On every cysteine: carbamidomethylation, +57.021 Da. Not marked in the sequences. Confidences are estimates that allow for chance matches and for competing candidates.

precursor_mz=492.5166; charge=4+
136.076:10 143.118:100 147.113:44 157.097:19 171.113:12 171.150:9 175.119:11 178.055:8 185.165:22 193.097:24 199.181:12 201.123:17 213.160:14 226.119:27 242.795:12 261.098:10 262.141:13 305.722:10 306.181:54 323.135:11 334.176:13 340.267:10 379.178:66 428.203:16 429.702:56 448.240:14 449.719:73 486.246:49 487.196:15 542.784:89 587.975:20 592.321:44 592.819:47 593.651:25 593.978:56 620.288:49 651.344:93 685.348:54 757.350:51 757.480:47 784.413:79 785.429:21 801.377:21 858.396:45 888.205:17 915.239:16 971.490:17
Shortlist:
#1 GLQKEEVVLLTHGDSVDK (confidence 0.99)
PTMs: none
Theoretical neutral mass: 1966.0371 Da
Explained intensity: 57%
Protein's organism: Homo sapiens
Observed mass: 1966.037 Da
Labelled peaks: a2 (143.118); y1 (147.113); b2 (171.113); int. VL-CO (185.165); int. VL (213.160); y2 (262.141); b6-H2O++ (334.176); y7++ (379.178); y8++ (429.702); y4 (448.240); y9++ (486.246); y10++ (542.784); y11++ (592.321); y11++ M+1 (592.819); y6 (620.288); b6 (685.348); y7 (757.350); b7 (784.413); y8 (858.396); y9 (971.490)

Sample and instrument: Species sampled: Homo sapiens. The protease used was trypsin. Fragment ions were generated by HCD.